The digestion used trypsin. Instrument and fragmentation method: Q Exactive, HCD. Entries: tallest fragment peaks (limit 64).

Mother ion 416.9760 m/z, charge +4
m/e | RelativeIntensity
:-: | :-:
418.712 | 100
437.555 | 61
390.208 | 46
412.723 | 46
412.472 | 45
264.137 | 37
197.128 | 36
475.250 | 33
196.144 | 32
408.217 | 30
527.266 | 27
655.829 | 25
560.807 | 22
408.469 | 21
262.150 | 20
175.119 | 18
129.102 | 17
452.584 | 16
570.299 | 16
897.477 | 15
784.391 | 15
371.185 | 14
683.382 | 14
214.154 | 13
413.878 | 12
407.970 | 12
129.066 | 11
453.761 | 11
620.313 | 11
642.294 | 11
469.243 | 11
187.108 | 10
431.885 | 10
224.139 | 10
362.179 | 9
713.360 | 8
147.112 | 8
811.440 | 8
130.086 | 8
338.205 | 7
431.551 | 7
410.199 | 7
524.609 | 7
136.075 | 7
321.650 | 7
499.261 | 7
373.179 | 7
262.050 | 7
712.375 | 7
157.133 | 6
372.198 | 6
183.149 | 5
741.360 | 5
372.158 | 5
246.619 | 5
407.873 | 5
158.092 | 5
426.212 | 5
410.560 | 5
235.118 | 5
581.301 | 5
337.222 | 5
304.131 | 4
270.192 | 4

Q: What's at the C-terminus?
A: R, that is, arginine.

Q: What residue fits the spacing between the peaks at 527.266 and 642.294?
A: A residue mass of 115.027, that of aspartate (D), matches the observed gap of 115.028.

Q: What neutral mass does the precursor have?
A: It is 1663.875 Da, since (m/z − 1.00728) × 4 gives that value.

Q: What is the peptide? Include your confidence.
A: QILAQRVDVDHQSR - near certain, 99%

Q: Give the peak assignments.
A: 437.56 is y11+++, 390.21 is y3, 412.72 is precursor-NH3++++, 412.47 is precursor-H2O++++, 264.14 is y4++, 475.25 is y12+++, 527.27 is y4, 655.83 is y11++, 560.81 is b10-H2O++, 262.15 is y2, 175.12 is y1, 371.19 is y6++, 214.15 is a2, 413.88 is y10+++, 453.76 is b8-H2O++, 620.31 is y10++, 642.29 is y5, 224.14 is b2-H2O, 362.18 is y6-H2O++, 338.21 is b3-NH3, 321.65 is y5++, 499.26 is internal-QRVD, 373.18 is y3-NH3, 712.38 is y12++, 372.20 is y3-H2O, 741.36 is y6, 158.09 is y1-NH3, 337.22 is b3-H2O

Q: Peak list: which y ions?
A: y1, y2, y3, y4, y5, y6, y10, y11 and y12.